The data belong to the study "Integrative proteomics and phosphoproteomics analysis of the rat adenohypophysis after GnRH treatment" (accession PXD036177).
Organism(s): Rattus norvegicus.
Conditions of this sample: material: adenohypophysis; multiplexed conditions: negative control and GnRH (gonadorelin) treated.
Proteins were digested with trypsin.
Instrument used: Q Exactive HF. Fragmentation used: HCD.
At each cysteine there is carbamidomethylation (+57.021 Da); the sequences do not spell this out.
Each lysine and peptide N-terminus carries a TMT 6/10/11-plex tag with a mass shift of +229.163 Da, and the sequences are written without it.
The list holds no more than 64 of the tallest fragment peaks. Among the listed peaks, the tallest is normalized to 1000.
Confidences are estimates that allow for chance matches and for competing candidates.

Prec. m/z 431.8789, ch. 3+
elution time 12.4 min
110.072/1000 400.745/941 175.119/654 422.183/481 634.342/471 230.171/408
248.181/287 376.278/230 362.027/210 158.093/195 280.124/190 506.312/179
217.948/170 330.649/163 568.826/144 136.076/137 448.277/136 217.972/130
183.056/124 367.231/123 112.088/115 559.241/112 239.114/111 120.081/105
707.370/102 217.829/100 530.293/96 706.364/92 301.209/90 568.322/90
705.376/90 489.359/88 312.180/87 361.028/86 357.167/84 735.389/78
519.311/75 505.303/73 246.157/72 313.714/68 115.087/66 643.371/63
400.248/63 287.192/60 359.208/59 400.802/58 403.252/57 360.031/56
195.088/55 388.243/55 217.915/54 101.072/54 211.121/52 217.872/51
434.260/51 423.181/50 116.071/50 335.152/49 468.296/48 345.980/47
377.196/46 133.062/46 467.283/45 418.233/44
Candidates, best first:
#1 AFADTHSCR [confident]
Modifications: only the fixed ones; Precursor error: +1.1 ppm; Intensity explained: 47%; Backbone bonds with an ion: 8 of 8; Precursor neutral mass: 1292.615 Da
Annotated peaks:
110.072 H immonium
112.088 R-NH3 immonium
120.081 F immonium
158.093 y1-NH3
175.119 y1
211.121 internal TH-CO
230.171 whole tag
239.114 internal TH
280.124 y4²⁺
301.209 b1
330.649 y5²⁺
335.152 y2
422.183 y3
448.277 b2
519.311 b3
559.241 y4
634.342 b4
735.389 b5